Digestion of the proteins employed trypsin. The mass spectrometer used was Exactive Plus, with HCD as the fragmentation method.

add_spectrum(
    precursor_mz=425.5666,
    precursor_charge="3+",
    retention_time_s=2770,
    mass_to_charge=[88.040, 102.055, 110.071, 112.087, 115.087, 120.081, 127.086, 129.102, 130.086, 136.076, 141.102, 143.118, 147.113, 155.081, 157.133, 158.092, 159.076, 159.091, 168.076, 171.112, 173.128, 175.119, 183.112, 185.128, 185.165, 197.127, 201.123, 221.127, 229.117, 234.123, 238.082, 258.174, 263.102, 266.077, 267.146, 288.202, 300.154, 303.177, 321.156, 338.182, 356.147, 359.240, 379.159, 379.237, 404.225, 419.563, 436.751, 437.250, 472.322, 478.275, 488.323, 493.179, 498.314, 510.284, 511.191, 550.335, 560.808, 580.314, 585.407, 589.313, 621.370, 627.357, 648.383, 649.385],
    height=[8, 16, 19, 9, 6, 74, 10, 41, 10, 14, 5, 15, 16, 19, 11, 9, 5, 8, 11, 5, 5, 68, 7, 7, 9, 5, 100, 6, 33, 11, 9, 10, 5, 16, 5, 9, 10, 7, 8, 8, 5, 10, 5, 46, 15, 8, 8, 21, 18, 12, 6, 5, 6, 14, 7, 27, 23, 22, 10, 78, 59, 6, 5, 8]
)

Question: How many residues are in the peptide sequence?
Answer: Residue count: 11.

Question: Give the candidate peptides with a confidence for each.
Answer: PGTFDLEAIRR
Confidence: very high, 99%
Other possibilities: none in contention

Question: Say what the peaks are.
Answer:
mz,ion
589.313,y10^2
120.081,immonium F
175.119,y1
379.237,y6^2
560.808,y9^2
580.314,y10-18^2
155.081,b2
102.055,immonium E
510.284,y8^2
258.174,y4^2
127.086,a2
158.092,y1-17
112.087,immonium R-17
88.040,immonium D
419.563,precursor-18^3
436.751,y7^2
498.314,y4-17
627.357,y5-17

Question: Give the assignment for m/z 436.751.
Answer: The peak at m/z 436.751 is assigned to y7^2, which represents the last 7 residues (DLEAIRR), charge 2+.

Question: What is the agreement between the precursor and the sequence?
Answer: Theoretical m/z = 425.5666, thus error = +0.1 ppm.

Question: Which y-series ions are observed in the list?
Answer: y1, y4, y6, y7, y8, y9 and y10.

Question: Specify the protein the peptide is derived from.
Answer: Uroporphyrinogen-III decarboxylase-like protein (Moth_2111, Q2RGN6), residues 110 to 120 (other genes whose proteins hold it: 2).